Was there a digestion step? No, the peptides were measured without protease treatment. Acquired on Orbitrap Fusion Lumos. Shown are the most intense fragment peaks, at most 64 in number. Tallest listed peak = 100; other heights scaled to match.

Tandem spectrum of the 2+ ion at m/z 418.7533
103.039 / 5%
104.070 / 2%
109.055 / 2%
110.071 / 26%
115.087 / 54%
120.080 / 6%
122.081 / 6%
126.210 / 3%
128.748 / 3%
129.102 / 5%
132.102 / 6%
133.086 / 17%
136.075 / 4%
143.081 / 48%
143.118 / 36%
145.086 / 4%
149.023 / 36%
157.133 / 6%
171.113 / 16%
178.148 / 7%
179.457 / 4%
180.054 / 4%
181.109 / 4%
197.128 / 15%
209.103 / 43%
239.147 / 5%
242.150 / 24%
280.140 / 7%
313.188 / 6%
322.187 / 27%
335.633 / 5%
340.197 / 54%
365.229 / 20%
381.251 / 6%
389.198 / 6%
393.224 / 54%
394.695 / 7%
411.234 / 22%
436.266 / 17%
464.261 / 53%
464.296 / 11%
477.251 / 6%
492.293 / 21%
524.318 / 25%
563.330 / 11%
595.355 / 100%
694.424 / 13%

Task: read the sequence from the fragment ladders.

The precursor appears at m/z 418.7533 with charge 2+; its neutral mass is 835.492 Da.

y series (read from the C-terminus; start 19.018, water plus a proton):
y1 132.102: +113.084 = L/I
y3 340.197: +208.095 = a gap that could be A + H
y4 411.234: +71.037 = A
y5 524.318: +113.084 = L/I
y6 595.355: +71.037 = A
y7 694.424: +99.069 = V
From the final y ion to the whole peptide (MH+): 142.08 = possibly A + A

Take a proton (1.007) as the start and read the b series from the N-terminus:
b2 143.081: +142.074 = possibly A + A
b3 242.150: +99.069 = V
b4 313.188: +71.038 = A

What the steps support is <142.074>VALA<208.095>L; they leave the rest open. L is written for L/I.

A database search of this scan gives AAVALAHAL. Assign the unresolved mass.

142.074 Da is AA, whose residues add up to 142.074.
208.095 Da is HA, whose residues add up to 208.096.
Peptide mass: 835.492 Da (calculated).

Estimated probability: 99%
Peak identities: imm H at 110.07 | a2 at 115.09 | y1 at 132.10 | b2 at 143.08 | int AV-CO at 143.12 | int AV at 171.11 | int AH-CO at 181.11 | int AH at 209.10 | b3 at 242.15 | int AHA at 280.14 | b4 at 313.19 | y3-H2O at 322.19 | y3 at 340.20 | y4-H2O at 393.22 | y4 at 411.23 | y5 at 524.32 | y6 at 595.36 | y7 at 694.42